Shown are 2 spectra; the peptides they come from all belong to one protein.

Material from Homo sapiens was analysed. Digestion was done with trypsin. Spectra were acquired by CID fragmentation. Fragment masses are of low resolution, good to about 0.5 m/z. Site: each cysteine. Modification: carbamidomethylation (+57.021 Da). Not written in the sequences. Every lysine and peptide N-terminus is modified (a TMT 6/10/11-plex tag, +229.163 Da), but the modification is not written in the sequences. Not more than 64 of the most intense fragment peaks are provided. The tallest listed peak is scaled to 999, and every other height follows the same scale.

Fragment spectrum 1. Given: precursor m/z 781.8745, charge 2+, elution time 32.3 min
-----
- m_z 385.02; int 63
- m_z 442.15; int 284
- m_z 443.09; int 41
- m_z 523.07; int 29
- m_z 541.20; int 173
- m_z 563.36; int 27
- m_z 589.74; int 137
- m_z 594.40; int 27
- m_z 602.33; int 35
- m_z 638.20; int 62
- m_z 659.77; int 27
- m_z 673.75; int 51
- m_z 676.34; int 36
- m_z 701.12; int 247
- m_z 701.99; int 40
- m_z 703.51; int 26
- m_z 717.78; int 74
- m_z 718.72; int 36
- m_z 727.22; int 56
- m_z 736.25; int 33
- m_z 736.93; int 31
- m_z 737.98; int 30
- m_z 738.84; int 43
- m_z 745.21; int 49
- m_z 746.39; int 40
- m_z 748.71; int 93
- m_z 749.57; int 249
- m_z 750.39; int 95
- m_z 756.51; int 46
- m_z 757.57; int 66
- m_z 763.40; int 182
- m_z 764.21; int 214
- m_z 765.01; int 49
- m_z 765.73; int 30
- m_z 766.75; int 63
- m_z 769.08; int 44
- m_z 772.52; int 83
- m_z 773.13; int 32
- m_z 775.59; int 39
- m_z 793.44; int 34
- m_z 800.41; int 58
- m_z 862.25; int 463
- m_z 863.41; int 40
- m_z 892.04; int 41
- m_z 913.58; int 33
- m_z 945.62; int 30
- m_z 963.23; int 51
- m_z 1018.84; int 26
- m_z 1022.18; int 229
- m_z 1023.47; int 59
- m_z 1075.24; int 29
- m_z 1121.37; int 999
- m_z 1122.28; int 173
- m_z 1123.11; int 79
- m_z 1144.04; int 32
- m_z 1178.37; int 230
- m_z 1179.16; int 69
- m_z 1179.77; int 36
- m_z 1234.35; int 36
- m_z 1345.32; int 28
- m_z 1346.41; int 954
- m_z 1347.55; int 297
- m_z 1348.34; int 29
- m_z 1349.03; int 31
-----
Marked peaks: 385.02 -> y_4; 442.15 -> y_5; 541.20 -> y_6; 701.12 -> y_7; 763.40 -> b_5; 862.25 -> b_6; 1022.18 -> b_7; 1121.37 -> b_8; 1178.37 -> b_9; 1346.41 -> b_11; 523.07 -> y_6-H2O; 745.21 -> b_5-H2O; 772.52 -> precursor-H2O²⁺; 443.09 -> y_5 M+1; 701.99 -> y_7 M+1; 863.41 -> b_6 M+1; 1122.28 -> b_8 M+1; 1347.55 -> b_11 M+1
Top hit: M[+15.9949]ADEAVCVGPAPT
Confidence: very strong, 99%

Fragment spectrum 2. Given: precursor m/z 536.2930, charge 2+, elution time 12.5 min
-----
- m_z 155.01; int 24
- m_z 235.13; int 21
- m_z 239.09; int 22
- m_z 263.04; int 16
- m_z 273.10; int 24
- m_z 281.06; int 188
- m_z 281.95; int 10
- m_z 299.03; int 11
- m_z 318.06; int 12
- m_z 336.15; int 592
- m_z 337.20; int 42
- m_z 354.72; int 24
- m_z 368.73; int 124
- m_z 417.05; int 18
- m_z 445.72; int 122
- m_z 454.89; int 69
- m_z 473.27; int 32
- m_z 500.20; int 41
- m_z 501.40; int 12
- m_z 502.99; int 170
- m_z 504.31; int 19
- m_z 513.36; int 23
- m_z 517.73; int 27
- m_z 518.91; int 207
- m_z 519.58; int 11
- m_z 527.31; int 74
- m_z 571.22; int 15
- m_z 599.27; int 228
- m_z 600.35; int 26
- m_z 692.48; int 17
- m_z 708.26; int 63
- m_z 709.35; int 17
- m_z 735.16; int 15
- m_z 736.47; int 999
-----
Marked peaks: 239.09 -> y_2; 336.15 -> y_3; 473.27 -> y_4; 500.20 -> b_3; 599.27 -> b_4; 736.47 -> b_5; 368.73 -> b_5²⁺; 445.72 -> b_7²⁺; 273.10 -> a_1; 527.31 -> precursor-H2O²⁺; 600.35 -> b_4 M+1
Top hit: AQAVHPGY
Confidence: very strong, 99%

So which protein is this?
Propionyl-CoA carboxylase alpha chain, mitochondrial (PCCA, P05165).

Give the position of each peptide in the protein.
MADEAVCVGPAPT (105-117), AQAVHPGY (136-143).

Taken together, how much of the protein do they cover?
A total of 21 of 728 residues (3%).